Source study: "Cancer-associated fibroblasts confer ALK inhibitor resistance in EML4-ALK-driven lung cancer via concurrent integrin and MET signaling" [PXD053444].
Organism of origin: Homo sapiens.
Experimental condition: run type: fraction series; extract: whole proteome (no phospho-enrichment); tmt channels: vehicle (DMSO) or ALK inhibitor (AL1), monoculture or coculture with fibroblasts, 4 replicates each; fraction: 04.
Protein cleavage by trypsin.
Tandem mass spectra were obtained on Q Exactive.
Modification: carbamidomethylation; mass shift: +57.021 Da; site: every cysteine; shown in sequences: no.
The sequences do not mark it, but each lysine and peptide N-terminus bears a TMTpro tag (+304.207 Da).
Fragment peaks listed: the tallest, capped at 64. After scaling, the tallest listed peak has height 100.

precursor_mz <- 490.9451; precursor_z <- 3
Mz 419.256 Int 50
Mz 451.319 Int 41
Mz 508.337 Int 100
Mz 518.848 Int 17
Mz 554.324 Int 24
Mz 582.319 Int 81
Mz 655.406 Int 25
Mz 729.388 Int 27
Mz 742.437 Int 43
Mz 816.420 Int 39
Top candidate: NYFSFGK
How sure: 0.99
Mods: only the fixed ones
Calculated mass: 1469.8164 Da
Precursor error: -2.0 ppm
Cleavages seen: 6 of 6
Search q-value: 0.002
Species: Homo sapiens
Stretches of unproven order: none
What each peak is:
508.337	y2
582.319	b2
419.256	b1
742.437	y4
451.319	y1
816.420	b4
729.388	b3
655.406	y3
554.324	a2